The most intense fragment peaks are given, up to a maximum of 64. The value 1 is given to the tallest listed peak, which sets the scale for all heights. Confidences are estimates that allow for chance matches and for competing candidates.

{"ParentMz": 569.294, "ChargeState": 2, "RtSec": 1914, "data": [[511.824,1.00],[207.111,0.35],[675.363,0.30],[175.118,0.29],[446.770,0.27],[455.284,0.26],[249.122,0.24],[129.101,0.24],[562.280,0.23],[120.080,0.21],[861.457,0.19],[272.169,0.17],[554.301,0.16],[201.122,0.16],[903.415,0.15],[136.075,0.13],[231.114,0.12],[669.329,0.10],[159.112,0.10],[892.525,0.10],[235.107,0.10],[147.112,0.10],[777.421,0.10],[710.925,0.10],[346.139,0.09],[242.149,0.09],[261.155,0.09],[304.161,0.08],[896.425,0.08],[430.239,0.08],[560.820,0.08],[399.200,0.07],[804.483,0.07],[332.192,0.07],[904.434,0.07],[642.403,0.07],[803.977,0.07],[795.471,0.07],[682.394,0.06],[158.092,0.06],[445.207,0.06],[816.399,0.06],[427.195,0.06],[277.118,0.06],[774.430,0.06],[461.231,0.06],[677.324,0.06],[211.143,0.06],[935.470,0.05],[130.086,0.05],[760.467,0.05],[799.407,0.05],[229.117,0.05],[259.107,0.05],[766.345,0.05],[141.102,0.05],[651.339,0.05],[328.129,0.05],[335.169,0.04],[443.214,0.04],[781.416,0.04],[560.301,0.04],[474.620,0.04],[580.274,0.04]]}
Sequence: EFSVITEANK
Probability correct: 0.99
Lower-ranked matches: none
PTMs: none | Elemental formula: C50H80N12O18 | Calculated monoisotopic mass: 1136.5714 Da | Intensity explained: 28% | Protein match: HoloCentric chromosome binding Protein (hcp-1, O76447) | Protein positions: 830-839
Fragment annotation: y6 675.363 | a2 249.122 | y1-H2O 129.101 | y5 562.280 | immonium F 120.080 | y8 861.457 | y1 147.112 | b3-H2O 346.139 | y2 261.155 | y3 332.192 | b4-H2O 445.207 | b2 277.118 | y7 774.430 | y4 461.231 | y1-NH3 130.086 | b2-H2O 259.107 | y4-H2O 443.214

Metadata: Species of origin: Caenorhabditis elegans. Experimental condition: material: embryos; treatment: heat stress (26 °C); extract: GFP-Trap immunoprecipitation. Peptides were generated by digestion with trypsin. Data were collected with HCD fragmentation on Orbitrap Exploris 480.